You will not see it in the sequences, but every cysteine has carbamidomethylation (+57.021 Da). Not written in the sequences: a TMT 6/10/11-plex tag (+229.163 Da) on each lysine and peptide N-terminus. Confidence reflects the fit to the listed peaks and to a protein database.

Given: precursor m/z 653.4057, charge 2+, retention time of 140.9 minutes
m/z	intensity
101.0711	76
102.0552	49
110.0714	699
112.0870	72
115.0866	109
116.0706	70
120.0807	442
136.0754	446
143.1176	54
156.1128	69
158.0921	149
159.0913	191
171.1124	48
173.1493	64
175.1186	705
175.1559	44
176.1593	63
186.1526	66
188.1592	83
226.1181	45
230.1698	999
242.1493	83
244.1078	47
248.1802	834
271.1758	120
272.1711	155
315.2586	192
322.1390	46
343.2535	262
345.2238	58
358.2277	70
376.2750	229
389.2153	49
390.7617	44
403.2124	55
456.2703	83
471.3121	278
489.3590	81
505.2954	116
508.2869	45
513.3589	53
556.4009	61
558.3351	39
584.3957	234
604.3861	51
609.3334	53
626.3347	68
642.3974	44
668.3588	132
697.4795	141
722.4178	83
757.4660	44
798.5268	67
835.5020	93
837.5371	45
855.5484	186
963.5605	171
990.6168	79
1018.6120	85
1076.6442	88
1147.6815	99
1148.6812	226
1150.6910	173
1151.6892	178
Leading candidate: LQILTGYLR
Probability: 0.99
Modified residues: only the fixed ones | Precursor mass error: -3.9 ppm | Bonds covered: 8 of 8 | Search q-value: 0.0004 | Organism: Mus musculus
Marked peaks: imm. Q (101.07), imm. R-NH3 (112.09), imm. Y (136.08), y1-NH3 (158.09), y1 (175.12), cleaved tag (230.17), y2-NH3 (271.18), a1 (315.26), internal TGY (322.14), b1 (343.25), b2 (471.31), y4 (508.29), a3 (556.40), b3 (584.40), y5 (609.33), b4 (697.48), y6 (722.42), b5 (798.53), y7 (835.50), b6-H2O (837.54), b6 (855.55), y8 (963.56), a7 (990.62), b7 (1018.61)

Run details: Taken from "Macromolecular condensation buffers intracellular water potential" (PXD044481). Sampled organism(s): Mus musculus. The protease here was trypsin. Instrument: Q Exactive; fragmentation: HCD.